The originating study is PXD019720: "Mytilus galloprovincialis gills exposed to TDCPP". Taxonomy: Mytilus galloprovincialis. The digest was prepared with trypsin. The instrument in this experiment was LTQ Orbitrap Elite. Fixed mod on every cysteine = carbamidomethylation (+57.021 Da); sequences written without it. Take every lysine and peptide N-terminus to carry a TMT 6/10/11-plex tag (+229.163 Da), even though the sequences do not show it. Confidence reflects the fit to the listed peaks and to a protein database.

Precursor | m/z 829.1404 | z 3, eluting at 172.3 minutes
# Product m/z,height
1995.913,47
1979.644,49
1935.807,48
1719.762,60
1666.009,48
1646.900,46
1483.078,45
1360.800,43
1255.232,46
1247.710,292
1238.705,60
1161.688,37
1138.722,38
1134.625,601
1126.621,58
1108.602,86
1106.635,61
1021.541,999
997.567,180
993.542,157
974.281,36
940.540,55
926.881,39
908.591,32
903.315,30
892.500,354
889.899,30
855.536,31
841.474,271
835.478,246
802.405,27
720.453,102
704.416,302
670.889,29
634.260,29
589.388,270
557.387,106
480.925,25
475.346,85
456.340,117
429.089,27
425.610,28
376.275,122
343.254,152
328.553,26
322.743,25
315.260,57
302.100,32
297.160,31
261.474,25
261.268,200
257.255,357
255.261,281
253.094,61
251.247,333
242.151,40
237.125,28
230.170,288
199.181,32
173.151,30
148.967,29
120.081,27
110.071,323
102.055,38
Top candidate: IITYDGELLLQGVHDNVK [very strong]
Modifications: only the fixed ones; Elemental formula: C107[13C]8H187N25[15N]2O33; Theoretical neutral mass: 2484.3994 Da; Mass error: +0.0 ppm; Intensity explained: 70%; Cleavages seen: 17 of 17; Measured neutral mass: 2484.399 Da; Order not shown by the fragments: none
Peak assignments: y1 376.275, y2 475.346, y3 589.388, y4 704.416, y5 841.474, y6 940.540, y7 997.567, y9 1238.705, b1 343.254, b2 456.340, b3 557.387, b4 720.453, b5 835.478, b6 892.500, b7 1021.541, b8 1134.625, b9 1247.710, b10 1360.800, y8-NH3 1108.602, a1 315.260, a7 993.542, a8 1106.635, int LQ 242.151, int HD 253.094, int DGE 302.100, E immonium 102.055, H immonium 110.071, cleaved tag 230.170